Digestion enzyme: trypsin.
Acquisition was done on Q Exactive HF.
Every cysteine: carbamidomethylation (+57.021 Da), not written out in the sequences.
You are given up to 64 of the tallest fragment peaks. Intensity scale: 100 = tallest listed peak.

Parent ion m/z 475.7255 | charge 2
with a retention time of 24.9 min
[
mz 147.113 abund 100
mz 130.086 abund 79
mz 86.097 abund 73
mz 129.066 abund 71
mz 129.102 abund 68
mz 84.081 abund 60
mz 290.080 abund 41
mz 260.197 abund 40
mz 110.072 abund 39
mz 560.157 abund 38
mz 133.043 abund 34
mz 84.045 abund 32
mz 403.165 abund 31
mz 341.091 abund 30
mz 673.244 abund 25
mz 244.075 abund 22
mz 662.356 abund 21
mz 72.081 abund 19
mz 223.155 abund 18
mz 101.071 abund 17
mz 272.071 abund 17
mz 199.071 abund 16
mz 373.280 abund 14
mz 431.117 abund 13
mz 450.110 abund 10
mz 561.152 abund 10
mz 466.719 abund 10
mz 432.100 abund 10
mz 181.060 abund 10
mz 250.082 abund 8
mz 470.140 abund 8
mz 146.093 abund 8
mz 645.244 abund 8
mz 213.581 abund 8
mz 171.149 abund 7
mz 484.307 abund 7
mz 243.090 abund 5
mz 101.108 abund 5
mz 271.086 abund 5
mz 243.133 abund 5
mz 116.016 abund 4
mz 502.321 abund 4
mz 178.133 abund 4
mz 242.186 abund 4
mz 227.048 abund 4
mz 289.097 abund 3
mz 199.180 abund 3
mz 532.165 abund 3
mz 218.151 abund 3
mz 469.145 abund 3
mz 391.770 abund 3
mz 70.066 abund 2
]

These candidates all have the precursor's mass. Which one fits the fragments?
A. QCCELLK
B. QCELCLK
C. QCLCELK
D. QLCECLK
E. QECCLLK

QCCELLK, labeled A. In terms of matched b and y ions, the counts are 6 for A, 4 for B, 4 for C, 2 for D and 3 for E.

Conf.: 99%
Ion assignments: 147.113 is y1, 260.197 is y2, 373.280 is y3, 502.321 is y4, 662.356 is y5, 289.097 is b2, 129.102 is y1-H2O, 130.086 is y1-NH3, 242.186 is y2-H2O, 484.307 is y4-H2O, 271.086 is b2-H2O, 272.071 is b2-NH3, 431.117 is b3-H2O, 432.100 is b3-NH3, 560.157 is b4-H2O, 673.244 is b5-H2O, 101.071 is a1, 466.719 is precursor-H2O²⁺, 243.133 is internal EL, 290.080 is internal CE, 403.165 is internal CEL, 450.110 is internal CCE, 84.045 is imm E-H2O, 84.081 is imm K-NH3, 86.097 is imm L/I, 101.108 is imm K, 133.043 is imm C(cam)